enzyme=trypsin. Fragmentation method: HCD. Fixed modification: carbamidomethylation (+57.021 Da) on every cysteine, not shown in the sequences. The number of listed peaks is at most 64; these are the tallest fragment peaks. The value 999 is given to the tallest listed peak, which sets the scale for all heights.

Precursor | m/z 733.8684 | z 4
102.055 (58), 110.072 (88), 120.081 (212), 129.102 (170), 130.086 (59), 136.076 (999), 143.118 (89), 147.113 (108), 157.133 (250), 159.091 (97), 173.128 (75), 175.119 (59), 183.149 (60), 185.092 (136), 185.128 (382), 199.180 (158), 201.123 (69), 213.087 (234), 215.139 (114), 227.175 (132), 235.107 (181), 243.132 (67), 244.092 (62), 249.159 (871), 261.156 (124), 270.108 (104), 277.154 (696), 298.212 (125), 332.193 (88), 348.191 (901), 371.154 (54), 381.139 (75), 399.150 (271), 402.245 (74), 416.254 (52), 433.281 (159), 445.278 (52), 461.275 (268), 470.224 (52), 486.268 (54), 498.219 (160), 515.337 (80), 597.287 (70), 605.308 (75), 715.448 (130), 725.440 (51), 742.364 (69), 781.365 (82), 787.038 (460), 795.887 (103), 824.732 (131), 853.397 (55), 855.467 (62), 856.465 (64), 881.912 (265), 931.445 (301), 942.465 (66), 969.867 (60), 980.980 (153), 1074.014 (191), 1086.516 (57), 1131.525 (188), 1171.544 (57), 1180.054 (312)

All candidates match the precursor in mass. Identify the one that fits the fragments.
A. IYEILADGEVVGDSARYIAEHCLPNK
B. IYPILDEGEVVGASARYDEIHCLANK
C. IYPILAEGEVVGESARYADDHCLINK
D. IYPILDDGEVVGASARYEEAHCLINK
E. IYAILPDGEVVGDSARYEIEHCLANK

E fits best. Looking at matched b and y ions, we get 3 for A, 8 for B, 4 for C, 5 for D and 19 for E.

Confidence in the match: confident, 99%
What each peak is: Imm-E at 102.055, Imm-H at 110.072, y1-H2O at 129.102, y1-NH3 at 130.086, Imm-Y at 136.076, y1 at 147.113, int(AI-CO) at 157.133, int(PD-CO) at 185.092, int(AI) at 185.128, int(IL-CO) at 199.180, int(PD) at 213.087, int(EI-CO) at 215.139, int(IL) at 227.175, int(YA) at 235.107, int(EI) at 243.132, a2 at 249.159, y2 at 261.156, int(PDG) at 270.108, b2 at 277.154, int(AIL) at 298.212, y3 at 332.193, b3 at 348.191, int(PDGE) at 399.150, a4 at 433.281, y4 at 445.278, b4 at 461.275, int(PDGEV) at 498.219, int(PDGEVV) at 597.287, y5 at 605.308, y6 at 742.364, y21^3 at 787.038, y13^2 at 795.887, y22^3 at 824.732, y14^2 at 853.397, y15^2 at 881.912, y16^2 at 931.445, y17^2 at 980.980, y19^2 at 1074.014, y20^2 at 1131.525, y21-NH3^2 at 1171.544, y21^2 at 1180.054